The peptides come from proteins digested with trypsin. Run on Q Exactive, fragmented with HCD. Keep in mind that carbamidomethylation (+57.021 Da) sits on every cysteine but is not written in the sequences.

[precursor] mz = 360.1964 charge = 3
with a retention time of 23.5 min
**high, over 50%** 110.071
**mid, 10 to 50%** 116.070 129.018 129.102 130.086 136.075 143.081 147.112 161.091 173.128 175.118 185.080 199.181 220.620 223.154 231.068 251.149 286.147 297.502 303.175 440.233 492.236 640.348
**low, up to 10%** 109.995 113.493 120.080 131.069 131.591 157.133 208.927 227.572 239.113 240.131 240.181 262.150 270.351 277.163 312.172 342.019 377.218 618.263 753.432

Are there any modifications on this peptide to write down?
Negative.

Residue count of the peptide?
A total of 9 residues.

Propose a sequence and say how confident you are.
1. STHLSLHQR, very strong, 99%

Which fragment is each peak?
175.118 (y1) | 303.175 (y2) | 440.233 (y3) | 220.620 (y3^2) | 277.163 (y4^2) | 640.348 (y5) | 753.432 (y6) | 377.218 (y6^2) | 297.502 (y7^3) | 286.147 (y2-NH3) | 161.091 (a2) | 110.071 (imm. H)